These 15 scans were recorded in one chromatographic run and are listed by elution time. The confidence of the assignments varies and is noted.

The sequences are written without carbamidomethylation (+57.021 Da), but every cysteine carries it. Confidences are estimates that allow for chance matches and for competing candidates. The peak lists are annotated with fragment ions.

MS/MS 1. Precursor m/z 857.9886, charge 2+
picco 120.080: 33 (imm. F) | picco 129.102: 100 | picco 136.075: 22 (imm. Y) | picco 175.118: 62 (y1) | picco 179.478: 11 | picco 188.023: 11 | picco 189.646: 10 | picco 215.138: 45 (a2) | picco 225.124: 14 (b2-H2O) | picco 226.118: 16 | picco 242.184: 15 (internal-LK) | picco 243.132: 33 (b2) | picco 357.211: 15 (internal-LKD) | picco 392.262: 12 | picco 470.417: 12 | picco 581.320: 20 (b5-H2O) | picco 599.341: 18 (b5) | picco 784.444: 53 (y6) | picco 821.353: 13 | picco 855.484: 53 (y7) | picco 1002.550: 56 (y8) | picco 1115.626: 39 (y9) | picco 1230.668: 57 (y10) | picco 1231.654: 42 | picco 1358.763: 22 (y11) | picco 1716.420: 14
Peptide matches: {"ELLKDLFAPVLYHR with an M+1 precursor": "high, 99%"}
Precursor neutral mass: 1713.963 Da (M+1 peak)

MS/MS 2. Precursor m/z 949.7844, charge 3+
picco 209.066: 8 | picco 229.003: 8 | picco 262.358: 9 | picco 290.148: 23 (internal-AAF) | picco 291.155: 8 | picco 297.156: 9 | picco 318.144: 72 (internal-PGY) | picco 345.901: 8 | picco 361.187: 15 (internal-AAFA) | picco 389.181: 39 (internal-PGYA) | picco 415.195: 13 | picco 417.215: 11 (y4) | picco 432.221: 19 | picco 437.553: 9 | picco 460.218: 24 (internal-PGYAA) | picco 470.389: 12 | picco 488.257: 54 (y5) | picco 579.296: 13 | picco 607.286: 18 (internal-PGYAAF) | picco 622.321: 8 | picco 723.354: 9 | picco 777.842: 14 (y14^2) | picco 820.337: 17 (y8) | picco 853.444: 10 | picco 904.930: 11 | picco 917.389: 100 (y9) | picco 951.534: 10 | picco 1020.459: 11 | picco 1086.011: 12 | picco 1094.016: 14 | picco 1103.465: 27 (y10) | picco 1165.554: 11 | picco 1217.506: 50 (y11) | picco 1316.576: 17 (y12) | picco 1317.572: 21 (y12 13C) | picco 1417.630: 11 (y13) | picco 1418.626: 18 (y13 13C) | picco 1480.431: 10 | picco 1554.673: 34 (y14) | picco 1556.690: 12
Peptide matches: {"SIPGYAAFATAQIHTVNWPGCDAGQGR with an M+2 precursor": "medium, 65%", "SIPGYAAFATAQ[+0.9840]IHTVNWPGCDAGQGR with an M+1 precursor": "very low, 25%"}
Precursor neutral mass: 2846.331 Da (M+2 peak)

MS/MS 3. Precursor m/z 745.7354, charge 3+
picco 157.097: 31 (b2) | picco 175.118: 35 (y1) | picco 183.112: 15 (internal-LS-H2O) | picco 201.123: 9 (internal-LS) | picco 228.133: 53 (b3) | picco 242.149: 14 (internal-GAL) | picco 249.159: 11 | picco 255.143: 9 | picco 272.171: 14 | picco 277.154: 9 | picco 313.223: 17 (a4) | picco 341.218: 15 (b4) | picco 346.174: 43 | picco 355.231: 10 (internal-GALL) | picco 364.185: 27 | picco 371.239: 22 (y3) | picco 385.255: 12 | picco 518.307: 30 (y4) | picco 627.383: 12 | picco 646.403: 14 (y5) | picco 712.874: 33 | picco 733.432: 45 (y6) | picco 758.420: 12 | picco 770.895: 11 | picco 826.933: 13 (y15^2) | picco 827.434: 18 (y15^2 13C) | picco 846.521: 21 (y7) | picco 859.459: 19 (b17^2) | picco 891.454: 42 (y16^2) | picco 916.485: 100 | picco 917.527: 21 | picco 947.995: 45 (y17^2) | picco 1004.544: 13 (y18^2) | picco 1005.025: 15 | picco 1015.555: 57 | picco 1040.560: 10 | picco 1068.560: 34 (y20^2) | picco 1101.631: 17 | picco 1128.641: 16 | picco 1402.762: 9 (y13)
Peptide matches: {"VGALLELDGPTTEALSKFPVR + a sodium ion in place of a proton (+21.982 Da) (site open)": "fairly high, 90%"}
Precursor neutral mass: 2234.184 Da

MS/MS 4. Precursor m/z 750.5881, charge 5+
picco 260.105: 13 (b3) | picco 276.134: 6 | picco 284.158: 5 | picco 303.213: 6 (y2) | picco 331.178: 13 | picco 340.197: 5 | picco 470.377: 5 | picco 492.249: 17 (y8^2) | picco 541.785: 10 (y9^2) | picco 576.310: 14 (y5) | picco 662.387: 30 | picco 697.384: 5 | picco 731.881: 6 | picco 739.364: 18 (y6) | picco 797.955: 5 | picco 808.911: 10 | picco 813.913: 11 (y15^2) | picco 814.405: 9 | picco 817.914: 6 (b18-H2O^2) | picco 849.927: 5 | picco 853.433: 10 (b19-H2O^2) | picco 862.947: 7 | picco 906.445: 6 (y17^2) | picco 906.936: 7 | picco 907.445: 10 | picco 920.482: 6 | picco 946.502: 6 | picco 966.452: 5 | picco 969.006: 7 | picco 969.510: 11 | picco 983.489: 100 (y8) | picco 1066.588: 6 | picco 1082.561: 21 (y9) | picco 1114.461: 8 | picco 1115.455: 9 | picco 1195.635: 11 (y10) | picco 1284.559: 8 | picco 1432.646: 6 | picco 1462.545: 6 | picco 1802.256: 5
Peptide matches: {"MAGVGGQGVVTGSHILSTAVINAGGESTIVPFYGSEKR with an M+2 precursor": "low, 55%"}
Precursor neutral mass: 3747.904 Da (M+2 peak)

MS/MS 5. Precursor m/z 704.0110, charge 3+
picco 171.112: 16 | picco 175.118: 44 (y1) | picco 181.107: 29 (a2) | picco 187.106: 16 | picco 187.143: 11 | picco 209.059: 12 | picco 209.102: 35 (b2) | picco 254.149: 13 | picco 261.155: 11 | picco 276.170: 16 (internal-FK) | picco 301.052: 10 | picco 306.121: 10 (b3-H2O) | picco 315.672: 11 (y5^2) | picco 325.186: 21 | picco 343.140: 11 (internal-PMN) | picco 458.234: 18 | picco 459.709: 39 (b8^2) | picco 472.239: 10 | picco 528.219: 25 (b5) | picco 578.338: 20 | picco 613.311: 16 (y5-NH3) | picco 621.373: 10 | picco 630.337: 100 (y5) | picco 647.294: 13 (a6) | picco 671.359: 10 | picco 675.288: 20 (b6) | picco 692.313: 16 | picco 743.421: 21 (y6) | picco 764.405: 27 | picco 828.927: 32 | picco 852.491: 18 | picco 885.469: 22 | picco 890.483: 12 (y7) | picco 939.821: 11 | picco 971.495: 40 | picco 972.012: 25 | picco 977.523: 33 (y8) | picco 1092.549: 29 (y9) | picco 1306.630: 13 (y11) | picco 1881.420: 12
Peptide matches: {"HADGFFKDVDSFLPMNLR with an M+1 precursor": "high, 99%"}
Precursor neutral mass: 2109.011 Da (M+1 peak)

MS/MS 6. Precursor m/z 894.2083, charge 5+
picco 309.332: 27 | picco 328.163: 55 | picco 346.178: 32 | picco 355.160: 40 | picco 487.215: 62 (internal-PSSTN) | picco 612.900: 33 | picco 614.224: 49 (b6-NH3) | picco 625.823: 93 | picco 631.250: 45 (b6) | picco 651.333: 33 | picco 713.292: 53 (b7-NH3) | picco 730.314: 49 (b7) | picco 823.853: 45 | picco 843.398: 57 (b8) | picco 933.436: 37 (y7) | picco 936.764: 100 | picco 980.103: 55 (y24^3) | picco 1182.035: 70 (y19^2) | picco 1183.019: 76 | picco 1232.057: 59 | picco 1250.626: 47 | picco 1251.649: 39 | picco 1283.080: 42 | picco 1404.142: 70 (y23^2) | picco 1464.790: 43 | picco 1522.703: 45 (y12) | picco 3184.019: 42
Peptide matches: {"VCGEANVLPSSTNPTMPFTVNTMDEHLDMLMVCHHLNPR with an M+2 precursor": "low, 45%", "VCGEANVLPSSTN[+0.9840]PTMPFTVNTMDEHLDMLMVCHHLNPR with an M+1 precursor": "very low, 15%"}
Precursor neutral mass: 4466.005 Da (M+2 peak)

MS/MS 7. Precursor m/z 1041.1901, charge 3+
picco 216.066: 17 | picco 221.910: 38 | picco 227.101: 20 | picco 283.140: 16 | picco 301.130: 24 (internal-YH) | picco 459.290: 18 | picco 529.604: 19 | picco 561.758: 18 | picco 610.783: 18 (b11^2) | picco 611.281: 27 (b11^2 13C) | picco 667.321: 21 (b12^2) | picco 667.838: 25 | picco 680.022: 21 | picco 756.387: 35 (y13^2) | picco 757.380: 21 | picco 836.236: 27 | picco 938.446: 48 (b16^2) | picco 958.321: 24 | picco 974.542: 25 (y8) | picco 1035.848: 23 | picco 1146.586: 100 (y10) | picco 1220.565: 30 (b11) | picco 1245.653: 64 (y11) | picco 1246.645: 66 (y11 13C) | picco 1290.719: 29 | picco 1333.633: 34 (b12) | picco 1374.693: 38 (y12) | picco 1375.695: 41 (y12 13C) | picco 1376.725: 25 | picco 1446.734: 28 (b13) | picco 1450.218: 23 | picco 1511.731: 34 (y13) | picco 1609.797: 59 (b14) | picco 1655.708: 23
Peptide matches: {"NGTGPDFREFVLIYHEVGDEAFRPLNK with an M+1 precursor": "fairly high, 90%"}
Precursor neutral mass: 3120.548 Da (M+1 peak)

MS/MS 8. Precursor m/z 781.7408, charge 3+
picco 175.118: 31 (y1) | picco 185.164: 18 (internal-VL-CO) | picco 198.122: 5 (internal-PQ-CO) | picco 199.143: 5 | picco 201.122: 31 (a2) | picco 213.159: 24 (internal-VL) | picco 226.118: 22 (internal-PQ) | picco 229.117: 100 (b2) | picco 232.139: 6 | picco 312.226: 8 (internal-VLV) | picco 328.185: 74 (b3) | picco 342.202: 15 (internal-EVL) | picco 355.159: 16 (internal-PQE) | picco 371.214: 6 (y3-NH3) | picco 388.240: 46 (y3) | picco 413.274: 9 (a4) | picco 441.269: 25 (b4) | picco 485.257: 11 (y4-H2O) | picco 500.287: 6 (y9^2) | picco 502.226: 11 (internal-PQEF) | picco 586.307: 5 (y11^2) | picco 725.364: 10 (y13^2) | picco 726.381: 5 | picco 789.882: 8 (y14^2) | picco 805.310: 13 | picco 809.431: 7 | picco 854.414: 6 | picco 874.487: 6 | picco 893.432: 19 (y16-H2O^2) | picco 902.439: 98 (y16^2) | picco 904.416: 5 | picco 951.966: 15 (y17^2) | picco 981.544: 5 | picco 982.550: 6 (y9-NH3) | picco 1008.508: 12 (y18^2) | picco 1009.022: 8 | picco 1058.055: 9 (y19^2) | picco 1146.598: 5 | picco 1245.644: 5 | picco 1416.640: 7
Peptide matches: {"VEVLVPQEFMGDVIGNLN[+0.9840]GRR": "fairly high, 95%"}
Precursor neutral mass: 2342.201 Da

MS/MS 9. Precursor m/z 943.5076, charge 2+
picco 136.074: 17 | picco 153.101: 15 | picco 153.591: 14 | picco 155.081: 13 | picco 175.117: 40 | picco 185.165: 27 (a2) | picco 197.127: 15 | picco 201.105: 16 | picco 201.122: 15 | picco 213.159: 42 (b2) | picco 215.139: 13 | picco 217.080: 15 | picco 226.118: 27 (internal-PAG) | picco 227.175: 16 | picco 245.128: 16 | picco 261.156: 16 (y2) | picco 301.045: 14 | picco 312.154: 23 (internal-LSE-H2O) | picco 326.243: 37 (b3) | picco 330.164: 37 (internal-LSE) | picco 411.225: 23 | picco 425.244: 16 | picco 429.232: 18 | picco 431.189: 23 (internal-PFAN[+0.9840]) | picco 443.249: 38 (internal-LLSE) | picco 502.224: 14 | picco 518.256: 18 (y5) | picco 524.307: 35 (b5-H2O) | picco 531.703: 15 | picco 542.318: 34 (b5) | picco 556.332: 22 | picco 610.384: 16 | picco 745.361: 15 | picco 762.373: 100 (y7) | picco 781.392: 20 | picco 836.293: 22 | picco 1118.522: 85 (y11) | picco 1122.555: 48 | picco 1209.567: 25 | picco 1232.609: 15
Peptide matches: {"VLLSEILPAGMPFAN[+0.9840]ANK": "medium, 65%", "VLLSEILPAGMPFANAN[+0.9840]K": "very low, 10%"}
Precursor neutral mass: 1885.001 Da

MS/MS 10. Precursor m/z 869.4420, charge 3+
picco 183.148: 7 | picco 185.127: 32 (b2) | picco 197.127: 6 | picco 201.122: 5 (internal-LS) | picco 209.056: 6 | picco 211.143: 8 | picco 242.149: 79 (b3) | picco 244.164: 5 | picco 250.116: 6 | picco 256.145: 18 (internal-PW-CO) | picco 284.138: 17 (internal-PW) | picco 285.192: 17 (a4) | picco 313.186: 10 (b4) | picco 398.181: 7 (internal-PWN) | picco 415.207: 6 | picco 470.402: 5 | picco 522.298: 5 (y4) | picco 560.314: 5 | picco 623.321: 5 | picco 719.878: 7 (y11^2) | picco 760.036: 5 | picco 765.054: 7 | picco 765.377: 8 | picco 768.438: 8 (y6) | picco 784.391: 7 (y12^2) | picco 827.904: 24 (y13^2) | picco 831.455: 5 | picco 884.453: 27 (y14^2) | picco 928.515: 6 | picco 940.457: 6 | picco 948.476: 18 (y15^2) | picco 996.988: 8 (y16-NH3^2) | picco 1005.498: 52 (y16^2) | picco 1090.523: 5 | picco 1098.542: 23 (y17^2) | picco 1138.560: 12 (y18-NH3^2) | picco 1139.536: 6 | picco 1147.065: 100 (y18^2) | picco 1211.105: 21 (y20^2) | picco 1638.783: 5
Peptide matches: {"ALGAPWNQLSEQERQEFVSLFR with an M+1 precursor": "high, 99%"}
Precursor neutral mass: 2605.304 Da (M+1 peak)

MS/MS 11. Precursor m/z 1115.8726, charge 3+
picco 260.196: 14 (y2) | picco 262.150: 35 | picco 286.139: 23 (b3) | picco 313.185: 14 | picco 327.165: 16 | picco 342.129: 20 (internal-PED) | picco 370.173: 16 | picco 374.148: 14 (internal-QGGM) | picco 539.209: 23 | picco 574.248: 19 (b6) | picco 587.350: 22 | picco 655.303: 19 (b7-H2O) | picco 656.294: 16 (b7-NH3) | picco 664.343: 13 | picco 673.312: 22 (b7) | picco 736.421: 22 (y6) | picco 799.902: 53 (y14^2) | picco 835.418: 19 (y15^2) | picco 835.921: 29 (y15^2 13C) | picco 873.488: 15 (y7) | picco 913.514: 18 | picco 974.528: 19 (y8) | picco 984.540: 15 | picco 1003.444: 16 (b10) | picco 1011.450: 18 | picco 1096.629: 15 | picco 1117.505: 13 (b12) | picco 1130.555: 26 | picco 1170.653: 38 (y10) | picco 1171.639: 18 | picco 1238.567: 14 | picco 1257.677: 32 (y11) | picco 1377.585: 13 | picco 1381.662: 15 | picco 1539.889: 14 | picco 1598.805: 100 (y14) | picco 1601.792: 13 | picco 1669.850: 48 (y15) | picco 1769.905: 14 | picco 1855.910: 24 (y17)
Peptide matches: {"LGDSNSVMAQGGMQISVAPEDSPVTHFLDTLK with an M+1 precursor": "fairly high, 90%"}
Precursor neutral mass: 3344.596 Da (M+1 peak)

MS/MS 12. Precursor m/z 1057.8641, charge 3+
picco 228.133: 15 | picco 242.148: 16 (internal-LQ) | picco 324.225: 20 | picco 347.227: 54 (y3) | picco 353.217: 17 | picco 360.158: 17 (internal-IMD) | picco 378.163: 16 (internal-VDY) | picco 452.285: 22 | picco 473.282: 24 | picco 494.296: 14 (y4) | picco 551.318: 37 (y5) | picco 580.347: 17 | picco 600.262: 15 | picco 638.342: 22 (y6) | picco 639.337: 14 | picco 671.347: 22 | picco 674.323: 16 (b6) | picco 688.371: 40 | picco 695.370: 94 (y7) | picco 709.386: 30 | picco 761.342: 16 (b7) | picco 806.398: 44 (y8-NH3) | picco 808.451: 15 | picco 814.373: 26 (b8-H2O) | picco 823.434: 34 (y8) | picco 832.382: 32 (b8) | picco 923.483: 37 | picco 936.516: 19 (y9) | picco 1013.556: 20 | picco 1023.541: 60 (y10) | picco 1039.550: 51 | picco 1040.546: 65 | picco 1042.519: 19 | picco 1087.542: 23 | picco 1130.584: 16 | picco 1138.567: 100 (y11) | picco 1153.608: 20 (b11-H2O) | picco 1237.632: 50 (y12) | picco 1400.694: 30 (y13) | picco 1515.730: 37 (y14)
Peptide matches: {"VIMDSQSAP[+15.9949]LLQGAEVDYVDSLQGSGFSIK with an M+1 precursor": "fairly high, 90%"}
Precursor neutral mass: 3170.570 Da (M+1 peak)

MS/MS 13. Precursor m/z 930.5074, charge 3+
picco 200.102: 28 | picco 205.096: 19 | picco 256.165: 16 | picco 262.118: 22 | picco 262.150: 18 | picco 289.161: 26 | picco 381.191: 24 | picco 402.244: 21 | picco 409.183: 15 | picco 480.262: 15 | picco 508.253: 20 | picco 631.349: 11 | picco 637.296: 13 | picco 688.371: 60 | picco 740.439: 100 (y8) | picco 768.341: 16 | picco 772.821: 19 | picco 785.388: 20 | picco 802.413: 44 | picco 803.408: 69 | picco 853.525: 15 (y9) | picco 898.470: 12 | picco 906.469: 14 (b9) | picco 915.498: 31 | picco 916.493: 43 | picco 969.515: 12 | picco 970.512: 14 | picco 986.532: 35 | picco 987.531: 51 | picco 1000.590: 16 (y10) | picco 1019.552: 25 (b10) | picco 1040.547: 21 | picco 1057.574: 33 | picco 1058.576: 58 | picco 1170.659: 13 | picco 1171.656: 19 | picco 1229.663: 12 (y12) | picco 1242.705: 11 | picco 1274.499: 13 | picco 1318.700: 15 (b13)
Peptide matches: {"ATLSPHDALLIADIQNDFLPGGALGIR with an M+1 precursor": "fairly high, 90%"}
Precursor neutral mass: 2788.500 Da (M+1 peak)

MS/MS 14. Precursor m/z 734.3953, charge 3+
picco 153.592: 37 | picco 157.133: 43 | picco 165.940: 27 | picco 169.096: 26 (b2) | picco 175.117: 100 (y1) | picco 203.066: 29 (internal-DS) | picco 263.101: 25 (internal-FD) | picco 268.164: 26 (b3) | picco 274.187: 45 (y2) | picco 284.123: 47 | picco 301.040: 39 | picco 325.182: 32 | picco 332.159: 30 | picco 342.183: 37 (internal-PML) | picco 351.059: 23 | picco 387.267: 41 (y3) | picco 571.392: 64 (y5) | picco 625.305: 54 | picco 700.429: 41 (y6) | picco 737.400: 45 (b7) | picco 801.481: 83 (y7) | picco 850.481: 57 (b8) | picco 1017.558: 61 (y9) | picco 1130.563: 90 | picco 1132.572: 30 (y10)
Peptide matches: {"APVQPMLLAFDSETEALLVR with an M+1 precursor": "high, 99%"}
Precursor neutral mass: 2200.164 Da (M+1 peak)

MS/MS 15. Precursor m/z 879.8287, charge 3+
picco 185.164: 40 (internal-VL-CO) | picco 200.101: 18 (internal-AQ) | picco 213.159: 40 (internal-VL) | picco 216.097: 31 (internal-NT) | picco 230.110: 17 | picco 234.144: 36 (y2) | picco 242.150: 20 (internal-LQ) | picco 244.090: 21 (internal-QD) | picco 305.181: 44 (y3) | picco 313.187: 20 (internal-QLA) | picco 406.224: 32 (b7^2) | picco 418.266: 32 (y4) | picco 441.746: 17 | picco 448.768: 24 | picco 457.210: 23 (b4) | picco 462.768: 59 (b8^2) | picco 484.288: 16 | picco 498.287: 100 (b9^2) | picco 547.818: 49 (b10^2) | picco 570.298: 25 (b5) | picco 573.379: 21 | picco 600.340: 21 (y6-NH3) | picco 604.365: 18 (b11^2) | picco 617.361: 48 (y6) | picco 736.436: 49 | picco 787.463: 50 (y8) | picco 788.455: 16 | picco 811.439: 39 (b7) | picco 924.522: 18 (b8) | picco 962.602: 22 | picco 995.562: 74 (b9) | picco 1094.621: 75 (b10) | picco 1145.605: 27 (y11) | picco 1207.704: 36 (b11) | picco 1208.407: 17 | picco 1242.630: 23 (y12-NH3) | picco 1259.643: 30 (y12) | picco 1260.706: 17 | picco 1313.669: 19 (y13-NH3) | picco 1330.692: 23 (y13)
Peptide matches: {"GRQDILQLAVLVANTEQGIAQLASK with an M+1 precursor": "high, 99%"}
Precursor neutral mass: 2636.464 Da (M+1 peak)

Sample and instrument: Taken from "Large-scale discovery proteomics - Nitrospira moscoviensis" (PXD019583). In terms of species, the sample is from Nitrospira moscoviensis. Sample conditions: run type: fraction series; strain: M-1; genome: NZ_CP011801.1; material: cells; medium: NOB mineral salts medium with nitrite; setting: membrane bioreactor, steady state; extract: soluble protein fraction, high pH reversed-phase fractionated; fraction: high pH fraction 7. Proteins were subjected to digestion with trypsin. For these measurements the instrument was Q Exactive.